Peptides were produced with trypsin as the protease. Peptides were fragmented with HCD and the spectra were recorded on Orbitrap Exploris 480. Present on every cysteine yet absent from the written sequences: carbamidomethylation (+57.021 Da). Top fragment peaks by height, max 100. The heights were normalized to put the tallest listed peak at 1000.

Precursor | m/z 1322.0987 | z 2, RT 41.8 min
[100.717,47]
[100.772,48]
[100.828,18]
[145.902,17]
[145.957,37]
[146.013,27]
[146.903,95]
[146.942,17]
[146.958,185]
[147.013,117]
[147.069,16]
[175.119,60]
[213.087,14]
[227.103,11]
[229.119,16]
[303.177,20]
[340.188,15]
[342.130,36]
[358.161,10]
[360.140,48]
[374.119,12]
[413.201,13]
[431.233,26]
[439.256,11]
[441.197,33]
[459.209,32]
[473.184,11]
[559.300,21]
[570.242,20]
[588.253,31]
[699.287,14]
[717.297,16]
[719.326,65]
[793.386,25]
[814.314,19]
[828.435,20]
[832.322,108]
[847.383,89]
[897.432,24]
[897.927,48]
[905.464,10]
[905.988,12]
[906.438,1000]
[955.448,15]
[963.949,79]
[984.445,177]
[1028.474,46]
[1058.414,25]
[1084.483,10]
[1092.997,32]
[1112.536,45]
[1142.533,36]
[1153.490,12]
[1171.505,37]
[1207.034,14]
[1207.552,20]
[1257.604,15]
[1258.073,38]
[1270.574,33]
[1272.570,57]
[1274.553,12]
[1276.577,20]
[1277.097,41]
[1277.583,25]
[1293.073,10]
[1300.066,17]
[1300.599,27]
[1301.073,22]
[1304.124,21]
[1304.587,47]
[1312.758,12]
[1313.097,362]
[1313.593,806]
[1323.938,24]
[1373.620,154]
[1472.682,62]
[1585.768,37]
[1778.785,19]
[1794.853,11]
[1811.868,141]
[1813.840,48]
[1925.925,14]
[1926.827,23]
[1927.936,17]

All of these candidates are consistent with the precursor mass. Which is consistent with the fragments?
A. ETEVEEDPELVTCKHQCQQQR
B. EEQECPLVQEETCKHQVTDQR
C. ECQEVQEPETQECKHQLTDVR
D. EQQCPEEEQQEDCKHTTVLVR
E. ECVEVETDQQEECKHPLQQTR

ETEVEEDPELVTCKHQCQQQR, option A.

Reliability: confident, 99%
Explained peaks: {"y1": 175.119, "b2-18": 213.087, "PE internal": 227.103, "EV internal": 229.119, "y2": 303.177, "PEL internal": 340.188, "b3-18": 342.130, "EVE internal": 358.161, "b3": 360.140, "EED internal": 374.119, "y3": 431.233, "PELV internal": 439.256, "b4-18": 441.197, "b4": 459.209, "y4": 559.300, "b5-18": 570.242, "b5": 588.253, "b6-18": 699.287, "b6": 717.297, "y5": 719.326, "y12^2": 793.386, "b7-18": 814.314, "b7": 832.322, "y6": 847.383, "y14-18^2": 897.432, "y14-17^2": 897.927, "y14^2": 906.438, "y15-17^2": 955.448, "y15^2": 963.949, "y7": 984.445, "y16^2": 1028.474, "b9": 1058.414, "y17-17^2": 1084.483, "y17^2": 1092.997, "y8": 1112.536, "y18^2": 1142.533, "b10-18": 1153.490, "b10": 1171.505, "y19^2": 1207.034, "b11": 1270.574, "y9": 1272.570, "p-18^2": 1313.097, "p-17^2": 1313.593, "y10": 1373.620, "y11": 1472.682, "y12": 1585.768, "b15-18": 1778.785, "y14-17": 1794.853, "y14": 1811.868}